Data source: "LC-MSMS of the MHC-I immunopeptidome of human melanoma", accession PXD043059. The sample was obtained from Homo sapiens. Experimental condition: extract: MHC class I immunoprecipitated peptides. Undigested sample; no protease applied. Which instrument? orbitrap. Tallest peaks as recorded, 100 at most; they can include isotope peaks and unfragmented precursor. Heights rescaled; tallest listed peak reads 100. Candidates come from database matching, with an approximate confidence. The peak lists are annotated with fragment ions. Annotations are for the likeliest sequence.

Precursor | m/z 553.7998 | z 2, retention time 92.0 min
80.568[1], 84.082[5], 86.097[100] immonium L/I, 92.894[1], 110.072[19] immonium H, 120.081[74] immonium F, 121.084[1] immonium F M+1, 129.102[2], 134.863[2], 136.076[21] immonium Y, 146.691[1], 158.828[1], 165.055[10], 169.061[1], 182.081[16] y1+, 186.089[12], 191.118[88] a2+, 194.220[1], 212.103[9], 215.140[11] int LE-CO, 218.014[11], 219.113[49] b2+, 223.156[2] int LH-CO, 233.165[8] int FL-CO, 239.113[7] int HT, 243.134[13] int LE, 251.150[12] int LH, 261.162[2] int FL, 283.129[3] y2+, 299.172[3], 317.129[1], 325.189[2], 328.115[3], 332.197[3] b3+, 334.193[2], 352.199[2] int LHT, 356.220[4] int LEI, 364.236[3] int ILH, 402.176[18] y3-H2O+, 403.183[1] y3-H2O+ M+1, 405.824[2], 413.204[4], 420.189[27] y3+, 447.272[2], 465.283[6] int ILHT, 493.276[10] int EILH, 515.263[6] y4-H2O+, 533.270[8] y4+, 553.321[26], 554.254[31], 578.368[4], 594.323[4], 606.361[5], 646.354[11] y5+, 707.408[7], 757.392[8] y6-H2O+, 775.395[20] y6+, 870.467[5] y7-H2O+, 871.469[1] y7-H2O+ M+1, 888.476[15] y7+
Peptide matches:
1) AFLEILHTY [high]
Modified residues: none
Chemical formula: C54H79N11O14
Calculated monoisotopic mass: 1105.5808 Da
Error: +3.8 ppm
Bonds covered: 7 of 8
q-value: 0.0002
From protein: Paired amphipathic helix protein Sin3a (SIN3A, Q96ST3)
Location: 327-335
Organism: Homo sapiens
Neutral mass: 1105.585 Da
Order taken from the database: A1-F2